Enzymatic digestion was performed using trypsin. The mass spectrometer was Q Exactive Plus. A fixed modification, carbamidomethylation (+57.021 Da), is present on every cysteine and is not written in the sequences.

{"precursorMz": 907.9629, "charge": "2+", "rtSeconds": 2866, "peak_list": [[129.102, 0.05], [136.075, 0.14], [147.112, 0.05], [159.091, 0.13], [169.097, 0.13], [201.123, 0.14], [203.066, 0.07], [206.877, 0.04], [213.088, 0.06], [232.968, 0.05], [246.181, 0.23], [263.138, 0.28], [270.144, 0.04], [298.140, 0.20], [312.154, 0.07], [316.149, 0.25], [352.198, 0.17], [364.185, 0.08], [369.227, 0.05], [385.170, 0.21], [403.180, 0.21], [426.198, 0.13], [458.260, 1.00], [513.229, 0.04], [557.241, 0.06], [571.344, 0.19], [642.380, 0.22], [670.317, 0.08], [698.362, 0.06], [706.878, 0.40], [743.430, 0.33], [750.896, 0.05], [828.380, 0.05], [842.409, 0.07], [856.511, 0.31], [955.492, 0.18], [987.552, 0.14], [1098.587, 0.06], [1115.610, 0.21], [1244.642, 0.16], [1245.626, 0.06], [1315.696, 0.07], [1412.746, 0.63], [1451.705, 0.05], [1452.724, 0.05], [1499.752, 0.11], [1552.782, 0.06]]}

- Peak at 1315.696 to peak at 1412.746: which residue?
  The gap amounts to 97.050; the matching residue is proline (P) at residue mass 97.053.

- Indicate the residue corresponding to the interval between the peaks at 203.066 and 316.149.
  The gap is 113.083, which matches leucine or isoleucine (L/I), residue mass 113.084.

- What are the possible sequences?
  SDLSPAEQMITALPDVK
Assignment confidence: very strong, 99%

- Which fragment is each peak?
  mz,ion
458.260,y4
1412.746,y13
706.878,y13++
743.430,y7
856.511,y8
316.149,b3
246.181,y2
642.380,y6
385.170,b4-H2O
403.180,b4
1115.610,y10
298.140,b3-H2O
571.344,y5
1244.642,y11
201.123,int(LS)
987.552,y9
169.097,int(PA)
426.198,int(PAEQ)
670.317,int(PAEQMI)
312.154,int(PDV)
203.066,b2
1315.696,y12
557.241,int(PAEQM)
1098.587,y10-NH3
213.088,int(PD)
698.362,y13-NH3++
828.380,b8
129.102,y1-H2O
147.112,y1

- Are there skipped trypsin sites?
  Zero.

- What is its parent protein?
  protein-serine/threonine phosphatase (NEZAVI_LOCUS11801, A0A9P0HKI2), residues 446 to 462.